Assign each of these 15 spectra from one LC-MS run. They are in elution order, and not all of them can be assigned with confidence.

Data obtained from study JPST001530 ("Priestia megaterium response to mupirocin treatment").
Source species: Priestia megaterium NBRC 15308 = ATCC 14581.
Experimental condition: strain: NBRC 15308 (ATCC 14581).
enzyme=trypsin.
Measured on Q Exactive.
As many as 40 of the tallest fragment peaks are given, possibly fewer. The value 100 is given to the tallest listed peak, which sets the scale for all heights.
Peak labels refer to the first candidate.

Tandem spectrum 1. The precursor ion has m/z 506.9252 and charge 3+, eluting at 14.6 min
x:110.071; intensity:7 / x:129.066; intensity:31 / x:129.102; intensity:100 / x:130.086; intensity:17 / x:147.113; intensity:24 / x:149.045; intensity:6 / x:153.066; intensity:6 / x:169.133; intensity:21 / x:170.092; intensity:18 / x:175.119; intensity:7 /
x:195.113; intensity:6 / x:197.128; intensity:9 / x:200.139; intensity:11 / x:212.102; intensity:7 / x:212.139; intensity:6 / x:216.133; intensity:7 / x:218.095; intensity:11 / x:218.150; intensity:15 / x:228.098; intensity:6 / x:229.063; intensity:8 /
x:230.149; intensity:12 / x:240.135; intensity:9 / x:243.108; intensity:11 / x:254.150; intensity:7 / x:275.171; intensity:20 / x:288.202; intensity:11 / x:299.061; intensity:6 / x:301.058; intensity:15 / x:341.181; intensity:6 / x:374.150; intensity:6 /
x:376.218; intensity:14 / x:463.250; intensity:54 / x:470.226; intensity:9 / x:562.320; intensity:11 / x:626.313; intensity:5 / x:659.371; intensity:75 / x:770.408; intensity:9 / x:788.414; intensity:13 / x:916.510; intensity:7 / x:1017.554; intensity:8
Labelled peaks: y1 +K 147.113, y2 +A 218.150, y3 +G 275.171, y4 +T 376.218, y5 +S 463.250, y6 +V 562.320, y7 +P 659.371, y8 +E 788.414, y9 +K 916.510, y10 +T 1017.554, b2 +GA 129.066, b3 +N 243.108, b4 +M 374.150, y1-H2O 129.102, y1-NH3 130.086, y2-H2O 200.139, y8-H2O 770.408, internal PV-CO 169.133, internal PV 197.128, internal TK-H2O 212.139, internal TK 230.149
Candidates, best first:
1. GANMQTKEPVSTGAK: 0.99
Monoisotopic mass: 1517.7508 Da; Observed mass: 1517.754 Da

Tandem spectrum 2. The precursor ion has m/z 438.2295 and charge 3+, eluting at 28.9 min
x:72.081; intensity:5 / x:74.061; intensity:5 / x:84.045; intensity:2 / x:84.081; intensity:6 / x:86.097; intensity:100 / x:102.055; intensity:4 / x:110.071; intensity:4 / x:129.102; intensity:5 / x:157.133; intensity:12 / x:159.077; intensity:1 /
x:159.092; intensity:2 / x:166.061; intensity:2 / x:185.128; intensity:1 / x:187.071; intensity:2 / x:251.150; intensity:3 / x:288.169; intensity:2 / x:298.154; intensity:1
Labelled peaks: y1 2+ +K 74.061, y1-H2O 129.102, V immonium 72.081, E-H2O immonium 84.045, K-NH3 immonium 84.081, L/I immonium 86.097, E immonium 102.055, H immonium 110.071
Candidates, best first:
1. THDVEATVAEIK: 0.60
2. something else: 0.40
Observed mass: 1311.667 Da

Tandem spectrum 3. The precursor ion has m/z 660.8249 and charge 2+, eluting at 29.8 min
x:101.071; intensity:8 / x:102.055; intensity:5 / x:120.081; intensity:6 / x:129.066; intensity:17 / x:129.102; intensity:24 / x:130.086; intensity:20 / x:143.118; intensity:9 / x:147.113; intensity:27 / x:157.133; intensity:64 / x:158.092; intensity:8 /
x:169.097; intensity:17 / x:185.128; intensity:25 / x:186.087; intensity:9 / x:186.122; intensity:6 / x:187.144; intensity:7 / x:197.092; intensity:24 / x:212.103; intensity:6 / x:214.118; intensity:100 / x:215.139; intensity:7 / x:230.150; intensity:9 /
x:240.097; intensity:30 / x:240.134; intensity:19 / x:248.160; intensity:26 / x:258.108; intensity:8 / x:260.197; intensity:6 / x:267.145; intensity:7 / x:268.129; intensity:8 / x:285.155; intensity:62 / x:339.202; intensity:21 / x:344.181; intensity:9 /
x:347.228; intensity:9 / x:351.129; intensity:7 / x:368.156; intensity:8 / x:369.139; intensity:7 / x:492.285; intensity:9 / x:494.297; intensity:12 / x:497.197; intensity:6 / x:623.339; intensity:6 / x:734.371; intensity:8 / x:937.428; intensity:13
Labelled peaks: y1 +K 147.113, y2 +I 260.197, y4 +TM 492.285, y8 937.428, b2 +VN 214.118, b3 +A 285.155, y1-H2O 129.102, y1-NH3 130.086, b2-NH3 197.092, b3-H2O 267.145, b3-NH3 268.129, a2 186.122, internal NA-CO 158.092, internal NA 186.087, Q immonium 101.071
Candidates, best first:
1. VNAVSDQDTMIK: 0.50
2. VNAVSDQDTMLK: 0.50
I/L variants: identical fragment masses.
Observed mass: 1319.635 Da

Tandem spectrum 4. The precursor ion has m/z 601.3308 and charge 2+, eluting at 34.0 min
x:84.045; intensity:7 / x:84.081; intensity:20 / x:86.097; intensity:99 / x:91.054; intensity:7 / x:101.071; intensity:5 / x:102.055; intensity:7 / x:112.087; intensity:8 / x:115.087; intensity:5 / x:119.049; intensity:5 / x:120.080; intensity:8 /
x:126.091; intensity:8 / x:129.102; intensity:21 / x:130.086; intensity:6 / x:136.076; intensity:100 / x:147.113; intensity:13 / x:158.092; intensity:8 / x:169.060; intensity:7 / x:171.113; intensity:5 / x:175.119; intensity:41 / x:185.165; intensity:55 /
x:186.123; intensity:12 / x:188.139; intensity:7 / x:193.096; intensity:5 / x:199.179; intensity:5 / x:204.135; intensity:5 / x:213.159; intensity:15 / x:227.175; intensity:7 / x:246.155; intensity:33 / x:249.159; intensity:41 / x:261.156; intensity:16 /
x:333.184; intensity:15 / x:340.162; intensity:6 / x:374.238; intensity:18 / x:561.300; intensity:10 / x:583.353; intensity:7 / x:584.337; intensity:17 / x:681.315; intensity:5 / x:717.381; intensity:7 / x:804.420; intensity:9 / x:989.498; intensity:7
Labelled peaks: y1 +R 175.119, y2 +A 246.155, y3 +S 333.184, y5 +LD 561.300, y7 +GV 717.381, y8 +S 804.420, y10 +GQ 989.498, b2 +VI 213.159, y1-NH3 158.092, a2 185.165, internal IG 171.113, Q-NH3 immonium 84.045, L/I immonium 86.097, Q immonium 101.071, R-NH3 immonium 112.087
Candidates, best first:
1. VIGQSGVLDSAR: 0.99
Monoisotopic mass: 1200.6463 Da; Observed mass: 1200.647 Da

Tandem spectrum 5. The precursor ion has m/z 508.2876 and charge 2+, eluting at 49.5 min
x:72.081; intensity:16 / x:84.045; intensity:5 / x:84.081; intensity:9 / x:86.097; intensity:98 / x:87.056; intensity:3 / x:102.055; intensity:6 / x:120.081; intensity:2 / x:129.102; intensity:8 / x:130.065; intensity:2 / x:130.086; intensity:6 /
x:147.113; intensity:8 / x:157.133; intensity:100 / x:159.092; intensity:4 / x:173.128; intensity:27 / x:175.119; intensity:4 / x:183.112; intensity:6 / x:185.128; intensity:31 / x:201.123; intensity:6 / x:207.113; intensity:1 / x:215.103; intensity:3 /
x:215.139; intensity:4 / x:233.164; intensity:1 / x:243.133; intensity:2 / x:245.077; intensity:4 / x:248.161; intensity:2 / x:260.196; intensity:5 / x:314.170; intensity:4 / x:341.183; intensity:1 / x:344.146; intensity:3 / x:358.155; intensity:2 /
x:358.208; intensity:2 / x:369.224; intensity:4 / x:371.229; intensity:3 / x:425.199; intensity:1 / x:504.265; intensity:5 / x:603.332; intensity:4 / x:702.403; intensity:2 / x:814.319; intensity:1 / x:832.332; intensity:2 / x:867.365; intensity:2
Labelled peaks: y1 +K 147.113, y2 +I 260.196, y4 +DE 504.265, y5 +V 603.332, y6 +V 702.403, b2 +AL 185.128, b3 +E 314.170, y1-H2O 129.102, y1-NH3 130.086, y3-H2O 371.229, a2 157.133, internal VD 215.103, internal LE-CO 215.139, internal LE 243.133, internal DE 245.077, internal VDE 344.146, V immonium 72.081, E-H2O immonium 84.045, K-NH3 immonium 84.081, L/I immonium 86.097, E immonium 102.055
Candidates, best first:
1. ALEVVDEIK: 0.99
Monoisotopic mass: 1014.5597 Da; Observed mass: 1014.561 Da

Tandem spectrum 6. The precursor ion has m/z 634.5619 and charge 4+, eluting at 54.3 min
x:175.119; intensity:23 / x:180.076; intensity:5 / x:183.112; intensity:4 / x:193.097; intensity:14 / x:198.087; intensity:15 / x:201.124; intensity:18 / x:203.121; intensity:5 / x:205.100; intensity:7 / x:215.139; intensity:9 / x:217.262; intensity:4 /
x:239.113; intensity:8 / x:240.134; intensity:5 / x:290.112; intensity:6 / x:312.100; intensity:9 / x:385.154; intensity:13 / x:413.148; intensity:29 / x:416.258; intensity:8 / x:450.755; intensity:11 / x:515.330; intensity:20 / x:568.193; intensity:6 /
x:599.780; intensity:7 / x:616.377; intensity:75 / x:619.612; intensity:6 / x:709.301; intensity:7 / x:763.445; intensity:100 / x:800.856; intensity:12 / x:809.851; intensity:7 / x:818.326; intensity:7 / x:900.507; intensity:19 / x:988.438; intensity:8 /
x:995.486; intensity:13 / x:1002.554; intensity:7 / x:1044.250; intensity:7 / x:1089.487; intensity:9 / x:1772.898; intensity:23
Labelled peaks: y1 +R 175.119, y3 +LQ 416.258, y4 +V 515.330, y5 +T 616.377, y6 +F 763.445, y7 +H 900.507, y7 2+ 450.755, y15 1772.898, b2-H2O 198.087, b13-H2O 2+ 709.301, b15-NH3 2+ 809.851, internal TV-H2O 183.112, internal TV 201.124, internal TH 239.113
Candidates, best first:
1. QSMTVTDENSRDAVTHFTVLQR: 0.90
Monoisotopic mass: 2534.2183 Da; Observed mass: 2534.218 Da

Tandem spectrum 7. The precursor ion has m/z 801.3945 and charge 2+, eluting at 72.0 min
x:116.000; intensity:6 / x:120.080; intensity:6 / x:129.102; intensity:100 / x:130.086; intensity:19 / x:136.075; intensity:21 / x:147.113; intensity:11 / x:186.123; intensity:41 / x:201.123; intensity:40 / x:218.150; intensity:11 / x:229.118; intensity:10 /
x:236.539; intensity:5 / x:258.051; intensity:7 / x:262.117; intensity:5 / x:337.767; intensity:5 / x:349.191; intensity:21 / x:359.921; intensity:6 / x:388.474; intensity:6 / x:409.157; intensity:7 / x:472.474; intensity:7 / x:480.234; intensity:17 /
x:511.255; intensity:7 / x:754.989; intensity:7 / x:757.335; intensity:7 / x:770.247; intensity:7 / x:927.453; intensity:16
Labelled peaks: y1 +K 147.113, y2 +A 218.150, y3 +M 349.191, y4 +M 480.234, y6 +NY 757.335, y8 +GI 927.453, b2 +DI 229.118, y1-H2O 129.102, y1-NH3 130.086, b5-NH3 511.255, a2 201.123, internal GK 186.123, internal NF 262.117, internal NYM 409.157, F immonium 120.080, Y immonium 136.075
Candidates, best first:
1. DIGKNFGINYMMAK: 0.99
Monoisotopic mass: 1600.7742 Da; Observed mass: 1600.774 Da

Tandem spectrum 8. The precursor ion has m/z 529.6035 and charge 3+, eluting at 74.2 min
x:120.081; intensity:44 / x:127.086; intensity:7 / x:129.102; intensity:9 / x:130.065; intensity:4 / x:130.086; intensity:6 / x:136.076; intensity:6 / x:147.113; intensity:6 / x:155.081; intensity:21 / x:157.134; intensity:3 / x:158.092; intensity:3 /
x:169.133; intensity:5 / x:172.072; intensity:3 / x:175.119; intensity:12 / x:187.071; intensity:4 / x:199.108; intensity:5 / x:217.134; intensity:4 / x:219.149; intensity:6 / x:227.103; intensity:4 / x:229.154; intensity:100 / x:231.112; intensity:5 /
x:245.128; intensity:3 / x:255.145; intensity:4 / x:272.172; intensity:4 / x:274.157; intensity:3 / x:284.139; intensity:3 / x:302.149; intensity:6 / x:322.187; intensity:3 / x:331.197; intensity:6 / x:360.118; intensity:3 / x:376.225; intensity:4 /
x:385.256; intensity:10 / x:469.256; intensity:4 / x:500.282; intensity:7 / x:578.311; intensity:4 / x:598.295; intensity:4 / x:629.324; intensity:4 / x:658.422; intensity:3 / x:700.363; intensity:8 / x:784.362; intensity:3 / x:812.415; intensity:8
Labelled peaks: y1 +R 175.119, y2 +P 272.172, y3 +L 385.256, y4 +D 500.282, y5 +E 629.324, y6 +A 700.363, y1-NH3 158.092, y2-NH3 255.145, F immonium 120.081
Candidates, best first:
1. IHDNFFIAEDLPR: 0.99
Monoisotopic mass: 1585.7889 Da; Observed mass: 1585.789 Da

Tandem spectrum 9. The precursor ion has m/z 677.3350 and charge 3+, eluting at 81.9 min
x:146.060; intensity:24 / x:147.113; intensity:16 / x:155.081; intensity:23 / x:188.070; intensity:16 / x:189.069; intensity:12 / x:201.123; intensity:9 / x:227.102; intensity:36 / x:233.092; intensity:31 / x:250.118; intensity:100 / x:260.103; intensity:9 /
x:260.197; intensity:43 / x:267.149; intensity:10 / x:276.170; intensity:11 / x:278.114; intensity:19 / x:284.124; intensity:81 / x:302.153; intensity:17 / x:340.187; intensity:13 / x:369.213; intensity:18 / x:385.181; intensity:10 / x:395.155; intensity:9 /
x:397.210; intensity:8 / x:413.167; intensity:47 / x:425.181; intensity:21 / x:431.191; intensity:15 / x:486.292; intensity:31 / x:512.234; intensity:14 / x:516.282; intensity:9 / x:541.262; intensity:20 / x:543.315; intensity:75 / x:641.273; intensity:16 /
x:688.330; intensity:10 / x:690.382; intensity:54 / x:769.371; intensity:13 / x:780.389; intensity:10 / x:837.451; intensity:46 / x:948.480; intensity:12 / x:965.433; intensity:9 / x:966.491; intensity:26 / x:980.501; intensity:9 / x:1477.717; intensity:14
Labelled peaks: y1 +K 147.113, y2 +I 260.197, y4 +PE 486.292, y5 +G 543.315, y6 +F 690.382, y7 +F 837.451, y8 +E 966.491, y13 1477.717, b2 +NY 278.114, b3 +F 425.181, b8 965.433, y8-H2O 948.480, b2-H2O 260.103, a2 250.118, internal PG 155.081, internal PE 227.102, internal FK 276.170, internal PGE 284.124, internal PEI 340.187, internal GPEI 397.210, internal PGEE 413.167, internal FGPE 431.191, internal PGEEV 512.234, internal PGEEVE 641.273
Candidates, best first:
1. NYFKPGEEVEFFGPEIK: 0.99
Monoisotopic mass: 2028.9833 Da; Observed mass: 2028.983 Da

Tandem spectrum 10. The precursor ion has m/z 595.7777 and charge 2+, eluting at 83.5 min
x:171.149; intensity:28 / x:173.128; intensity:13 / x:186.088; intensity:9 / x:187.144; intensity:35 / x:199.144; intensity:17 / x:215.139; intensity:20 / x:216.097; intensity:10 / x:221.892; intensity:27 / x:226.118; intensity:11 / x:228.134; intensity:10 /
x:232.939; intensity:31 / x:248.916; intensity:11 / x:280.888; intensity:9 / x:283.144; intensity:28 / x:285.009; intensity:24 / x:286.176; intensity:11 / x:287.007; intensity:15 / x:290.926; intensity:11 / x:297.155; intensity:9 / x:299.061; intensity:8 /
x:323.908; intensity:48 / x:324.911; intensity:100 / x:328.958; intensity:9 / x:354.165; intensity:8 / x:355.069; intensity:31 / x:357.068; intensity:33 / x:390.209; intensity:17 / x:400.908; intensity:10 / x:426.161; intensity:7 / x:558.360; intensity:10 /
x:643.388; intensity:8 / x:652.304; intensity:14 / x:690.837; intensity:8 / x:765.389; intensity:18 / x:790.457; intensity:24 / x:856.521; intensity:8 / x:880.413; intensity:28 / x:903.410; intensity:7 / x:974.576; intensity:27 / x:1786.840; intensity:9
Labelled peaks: y3 +QSR 390.209, y5 +FD 652.304, y6 +L 765.389, y7 +D 880.413, b3 +YFD 426.161, a2 283.144
Candidates, best first:
1. YFDLFDQSR: 0.90
Monoisotopic mass: 1189.5404 Da; Observed mass: 1189.541 Da

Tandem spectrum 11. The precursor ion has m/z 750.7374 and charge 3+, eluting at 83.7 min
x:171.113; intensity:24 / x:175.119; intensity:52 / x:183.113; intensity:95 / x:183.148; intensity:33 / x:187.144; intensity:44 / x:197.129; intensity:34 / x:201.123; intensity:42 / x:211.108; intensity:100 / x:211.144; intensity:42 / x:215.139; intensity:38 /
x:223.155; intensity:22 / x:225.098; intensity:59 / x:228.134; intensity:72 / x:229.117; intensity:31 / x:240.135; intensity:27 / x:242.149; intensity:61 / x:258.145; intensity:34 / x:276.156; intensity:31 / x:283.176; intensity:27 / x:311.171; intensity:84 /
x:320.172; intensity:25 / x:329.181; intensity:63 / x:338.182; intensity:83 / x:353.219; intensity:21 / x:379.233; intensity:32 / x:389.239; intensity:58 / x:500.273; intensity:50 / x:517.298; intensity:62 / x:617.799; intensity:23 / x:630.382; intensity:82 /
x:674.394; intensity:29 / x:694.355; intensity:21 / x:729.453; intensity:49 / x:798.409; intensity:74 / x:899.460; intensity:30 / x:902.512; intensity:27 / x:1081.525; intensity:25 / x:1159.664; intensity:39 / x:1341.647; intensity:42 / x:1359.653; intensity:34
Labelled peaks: y2 +EK 276.156, y3 +L 389.239, y4 +Q 517.298, y5 +L 630.382, y6 +V 729.453, b2 +LN 228.134, b3 +T 329.181, y2-H2O 258.145, y4-NH3 500.273, y11-NH3 1341.647, b2-NH3 211.108, b3-H2O 311.171, internal ISH-H2O 320.172, internal ISH 338.182
Candidates, best first:
1. LNTIISHIQDEQEVLQLEK: 0.90
Monoisotopic mass: 2249.1903 Da; Observed mass: 2249.190 Da

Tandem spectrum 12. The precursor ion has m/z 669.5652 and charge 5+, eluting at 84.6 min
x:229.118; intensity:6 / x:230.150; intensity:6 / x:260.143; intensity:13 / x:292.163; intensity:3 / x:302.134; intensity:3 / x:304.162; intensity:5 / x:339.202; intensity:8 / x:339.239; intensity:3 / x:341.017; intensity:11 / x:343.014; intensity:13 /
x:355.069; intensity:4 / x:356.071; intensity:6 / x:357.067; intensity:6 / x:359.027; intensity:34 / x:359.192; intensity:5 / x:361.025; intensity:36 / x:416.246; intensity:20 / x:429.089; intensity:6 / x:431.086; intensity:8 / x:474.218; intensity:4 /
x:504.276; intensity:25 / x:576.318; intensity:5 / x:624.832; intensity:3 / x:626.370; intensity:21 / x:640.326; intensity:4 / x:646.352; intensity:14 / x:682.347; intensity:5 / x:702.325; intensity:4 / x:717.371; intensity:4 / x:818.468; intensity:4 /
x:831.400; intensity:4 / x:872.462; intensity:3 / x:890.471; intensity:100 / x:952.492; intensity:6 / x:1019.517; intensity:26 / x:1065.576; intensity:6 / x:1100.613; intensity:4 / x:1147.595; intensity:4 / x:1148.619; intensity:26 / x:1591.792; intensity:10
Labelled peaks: y2 +ER 304.162, y4 +SI 504.276, y6 +AA 646.352, y8 +PF 890.471, y9 +E 1019.517, y10 +K 1147.595, y11 2+ +T 624.832, y12 2+ +D 682.347, y14 +DI 1591.792, b6 626.370, b10 1100.613, y8-H2O 872.462, b15-H2O 2+ 818.468, a3 260.143, internal DI 229.118, internal TK 230.150, internal YK 292.163, internal SVD 302.134, internal PLQ 339.202, internal KPI 339.239, internal TKE 359.192, internal DTKE 474.218, internal PLQSVD 640.326
Candidates, best first:
1. GVMKPIPTLYKPLQSVDIDTKEPFAASIER: 0.90
Monoisotopic mass: 3342.7897 Da; Observed mass: 3342.790 Da

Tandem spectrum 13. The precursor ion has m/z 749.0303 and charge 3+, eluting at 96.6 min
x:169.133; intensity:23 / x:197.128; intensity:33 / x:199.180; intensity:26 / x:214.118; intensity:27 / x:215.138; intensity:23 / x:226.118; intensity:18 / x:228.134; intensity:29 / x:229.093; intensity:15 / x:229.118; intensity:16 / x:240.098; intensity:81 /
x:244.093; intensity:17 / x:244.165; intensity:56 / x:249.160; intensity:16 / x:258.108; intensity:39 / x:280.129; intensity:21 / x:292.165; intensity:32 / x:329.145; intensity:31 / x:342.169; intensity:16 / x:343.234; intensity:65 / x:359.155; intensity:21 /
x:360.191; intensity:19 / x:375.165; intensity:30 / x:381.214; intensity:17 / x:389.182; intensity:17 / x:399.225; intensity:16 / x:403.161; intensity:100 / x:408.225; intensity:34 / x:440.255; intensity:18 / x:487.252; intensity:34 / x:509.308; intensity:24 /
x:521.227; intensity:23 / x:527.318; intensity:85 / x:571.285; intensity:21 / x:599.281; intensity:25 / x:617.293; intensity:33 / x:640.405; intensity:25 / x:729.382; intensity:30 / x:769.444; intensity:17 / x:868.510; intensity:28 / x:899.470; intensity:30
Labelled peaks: y2 +NF 280.129, y3 +K 408.225, y4 +Y 571.285, b2 +EQ 258.108, b2-H2O 240.098, b3-H2O 403.161, b5-H2O 617.293, internal NVD 329.145, internal TEQ 359.155
Candidates, best first:
1. EQYLTEQLNNINVDYKNF: 0.60
2. something else: 0.40
Observed mass: 2244.069 Da
Probable co-eluting peptide: AGDEIDEDDVLAEVQNDKAVVEIPSPVK, charge 4, m/z 749.37; its peaks: b3 244.093, y3 343.234, y5 527.318, y6 640.405, y7 769.444, y8 868.510

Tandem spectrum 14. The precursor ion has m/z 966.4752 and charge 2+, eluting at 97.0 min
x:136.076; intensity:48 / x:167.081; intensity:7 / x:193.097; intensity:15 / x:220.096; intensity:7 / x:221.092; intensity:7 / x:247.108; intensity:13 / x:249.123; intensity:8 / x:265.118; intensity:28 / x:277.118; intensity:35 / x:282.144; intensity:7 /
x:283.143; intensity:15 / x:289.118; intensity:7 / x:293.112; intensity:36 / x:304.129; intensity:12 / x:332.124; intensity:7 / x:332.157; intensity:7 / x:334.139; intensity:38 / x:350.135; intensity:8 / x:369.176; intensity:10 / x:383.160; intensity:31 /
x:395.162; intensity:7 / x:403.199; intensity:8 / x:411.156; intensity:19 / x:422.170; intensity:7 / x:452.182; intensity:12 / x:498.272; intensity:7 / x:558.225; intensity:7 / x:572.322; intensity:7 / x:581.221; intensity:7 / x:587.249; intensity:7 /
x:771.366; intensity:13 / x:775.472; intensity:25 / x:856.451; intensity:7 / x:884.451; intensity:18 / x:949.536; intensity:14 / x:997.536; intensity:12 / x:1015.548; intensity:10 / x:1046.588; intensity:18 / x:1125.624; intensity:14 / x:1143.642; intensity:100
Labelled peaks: y7 775.472, y9 +SS 949.536, y10 +P 1046.588, y11 +P 1143.642, y11 2+ 572.322, b2 +EY 293.112, y11-H2O 1125.624, b3-H2O 422.170, a2 265.118, internal GY-CO 193.097, internal GY 221.092, internal FE-CO 249.123, internal FE 277.118, internal PPS 282.144, internal EGY-H2O 332.124, internal FEG 334.139, internal EGY 350.135, internal PPSS 369.176, internal PSFA 403.199, Y immonium 136.076
Candidates, best first:
1. EYFEGYPPSSPSFALLK: 0.90
Monoisotopic mass: 1930.9353 Da; Observed mass: 1930.936 Da

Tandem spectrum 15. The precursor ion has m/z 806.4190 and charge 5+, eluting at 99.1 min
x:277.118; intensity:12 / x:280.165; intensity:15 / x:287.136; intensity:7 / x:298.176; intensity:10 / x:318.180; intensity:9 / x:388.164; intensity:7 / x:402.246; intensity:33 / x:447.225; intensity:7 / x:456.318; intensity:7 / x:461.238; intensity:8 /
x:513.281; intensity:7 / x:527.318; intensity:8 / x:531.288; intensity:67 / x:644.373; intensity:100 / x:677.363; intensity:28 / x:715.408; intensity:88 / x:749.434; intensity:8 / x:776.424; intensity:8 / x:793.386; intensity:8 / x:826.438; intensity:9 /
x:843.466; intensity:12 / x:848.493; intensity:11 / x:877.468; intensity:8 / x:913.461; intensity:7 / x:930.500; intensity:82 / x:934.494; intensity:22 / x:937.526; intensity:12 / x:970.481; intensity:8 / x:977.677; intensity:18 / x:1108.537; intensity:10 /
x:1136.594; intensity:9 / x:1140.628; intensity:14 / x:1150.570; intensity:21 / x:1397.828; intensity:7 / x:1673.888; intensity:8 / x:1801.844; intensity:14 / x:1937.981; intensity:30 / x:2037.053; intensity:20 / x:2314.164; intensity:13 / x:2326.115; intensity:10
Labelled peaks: y3 +NLR 402.246, y4 +E 531.288, y5 +I 644.373, y6 +A 715.408, y7 +Q 843.466, y8 +S 930.500, y10 +PI 1140.628, b3 +LGF 318.180, b4 +E 447.225, y4-H2O 513.281, y7-NH3 826.438, internal FE 277.118, internal PIS-H2O 280.165, internal SQA 287.136, internal PIS 298.176
Candidates, best first:
1. LGFEQNYVTYGQHQLFDKHIGAELVPISQAIENLR: 0.90
Monoisotopic mass: 4027.0592 Da; Observed mass: 4027.059 Da